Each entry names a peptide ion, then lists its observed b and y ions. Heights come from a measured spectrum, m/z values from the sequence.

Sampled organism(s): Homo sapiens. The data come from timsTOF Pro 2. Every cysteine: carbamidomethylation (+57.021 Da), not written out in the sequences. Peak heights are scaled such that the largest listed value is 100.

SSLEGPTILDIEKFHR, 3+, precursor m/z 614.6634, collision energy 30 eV
294.174	40	y4++
312.178	51	y2
417.198	61	b4
459.246	36	y3
472.751	21	y7++
529.293	27	y8++
585.835	10	y9++
587.341	12	y4
636.359	24	y10++
684.885	90	y11++
713.396	57	y12++
716.384	26	y5
777.917	58	y13++
829.468	12	y6
834.436	100	b15++
834.459	41	y14++
944.495	12	y7
1057.579	13	y8
1170.663	10	y9
1271.711	10	y10
1425.785	11	y12

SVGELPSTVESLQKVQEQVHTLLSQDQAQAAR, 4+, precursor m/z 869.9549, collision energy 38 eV
187.108	63	b2
244.129	71	b3
317.193	13	y3
373.172	72	b4
486.256	60	b5
516.289	63	y5
583.309	12	b6
644.347	29	y6
651.344	38	y12++
670.341	57	b7
759.374	63	y7
769.408	31	y14++
870.457	76	b9
887.433	33	y8
897.958	81	y16++
961.988	13	y17++
970.502	71	b18++
974.465	47	y9
999.499	92	b10
1011.522	53	y18++
1075.569	33	y19++
1087.549	100	y10
1139.599	12	y20++
1196.141	34	y21++
1200.633	56	y11
1239.657	34	y22++
1301.681	29	y12
1304.178	34	y23++
1353.712	26	y24++
1404.236	13	y25++
1438.740	30	y13
1447.752	27	y26++
1496.278	41	y27++
1537.808	24	y14
1554.837	78	b15

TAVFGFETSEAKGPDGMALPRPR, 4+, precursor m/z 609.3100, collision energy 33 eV
583.809	55	y11++
638.410	61	y5
683.375	49	y13++
709.447	55	y6
906.457	100	y17++
1008.502	41	y19++

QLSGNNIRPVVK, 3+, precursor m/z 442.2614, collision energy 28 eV
246.181	33	y2
345.250	76	y3
442.302	24	y4
470.290	100	y8++
498.801	46	y9++
542.317	46	y10++
598.404	36	y5
711.488	58	y6
825.531	22	y7
939.573	12	y8
1083.627	12	y10

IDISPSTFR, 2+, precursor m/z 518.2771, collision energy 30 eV
229.118	35	b2
322.187	32	y2
342.202	18	b3
423.235	43	y3
510.267	27	y4
526.287	21	b5
607.320	67	y5
694.352	100	y6
807.436	98	y7
922.463	38	y8

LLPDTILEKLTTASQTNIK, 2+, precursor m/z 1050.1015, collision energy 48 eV
374.240	17	y3
475.287	80	y4
540.303	41	b5
603.346	20	y5
653.387	63	b6
690.378	100	y6
761.415	20	y7
862.463	49	y8
895.513	39	b8
1076.595	24	y10
1136.693	59	b10
1204.690	17	y11

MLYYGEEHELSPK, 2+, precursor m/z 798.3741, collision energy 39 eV
244.166	25	y2
245.132	77	b2
331.198	17	y3
408.195	52	b3
444.282	26	y4
571.258	55	b4
573.324	8	y5
628.280	9	b5
710.383	20	y6
757.323	60	b6
839.426	20	y7
968.468	12	y8
1025.490	45	y9
1152.467	27	b9
1188.553	100	y10
1265.551	17	b10
1351.616	39	y11
1352.583	20	b11

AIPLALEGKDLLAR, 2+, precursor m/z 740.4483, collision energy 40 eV
282.181	39	b3
359.240	20	y3
395.265	25	b4
466.302	14	b5
472.324	28	y4
579.386	6	b6
587.351	32	y5
708.429	5	b7
715.446	13	y6
772.468	38	y7
901.510	26	y8
1008.572	11	b10
1014.594	100	y9
1085.631	28	y10
1121.656	5	b11
1198.715	10	y11
1295.768	28	y12

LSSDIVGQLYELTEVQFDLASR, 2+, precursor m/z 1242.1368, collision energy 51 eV
516.266	72	b5
672.356	18	b7
708.367	100	y6
836.426	39	y7
1076.562	18	b10

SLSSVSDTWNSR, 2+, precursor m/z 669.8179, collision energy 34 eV
262.151	80	y2
288.155	24	b3
375.187	35	b4
376.194	57	y3
474.256	54	b5
561.288	28	b6
562.273	26	y4
663.321	100	y5
676.315	72	b7
778.348	76	y6
865.380	80	y7
964.448	61	y8
1051.480	50	y9
1077.485	59	b10
1138.512	72	y10

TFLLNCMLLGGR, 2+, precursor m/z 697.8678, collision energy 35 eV
289.162	45	y3
362.207	100	b3
402.246	51	y4
515.330	45	y5
646.370	36	y6
806.401	26	y7
920.444	36	y8
1033.528	10	y9
1146.612	10	y10

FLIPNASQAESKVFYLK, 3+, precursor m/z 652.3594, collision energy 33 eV
261.160	64	b2
399.250	100	y6++
423.260	26	y3
542.805	45	y9++
570.329	60	y4
650.351	67	y11++
685.869	71	y12++
742.891	73	y13++
743.409	13	b7
791.417	53	y14++
847.959	42	y15++
884.524	68	y7
1084.604	22	y9
1212.662	44	y10
1299.694	38	y11

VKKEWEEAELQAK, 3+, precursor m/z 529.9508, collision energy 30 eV
346.208	32	y3
459.293	100	y4
565.280	87	b9++
588.335	32	y5
659.372	62	y6
671.388	85	b5
680.841	43	y11++
744.888	35	y12++
788.415	58	y7
800.430	14	b6
917.457	77	y8
1103.537	46	y9
1242.636	38	b10
1360.674	59	y11

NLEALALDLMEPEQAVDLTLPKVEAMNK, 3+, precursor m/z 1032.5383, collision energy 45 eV
357.177	74	b3
392.196	41	y3
428.214	98	b4
463.233	26	y4
541.298	67	b5
612.335	51	b6
679.871	28	y12++
725.419	37	b7
840.446	43	b8
916.492	46	y8
942.001	65	y17++
953.530	32	b9
1006.522	90	y18++
1029.576	29	y9
1072.042	51	y19++
1128.584	28	y20++
1130.624	12	y10
1186.098	100	y21++
1213.613	16	b11
1242.640	30	y22++
1243.708	55	y11
1278.158	59	y23++
1334.700	28	y24++
1358.735	17	y12
1434.740	73	y26++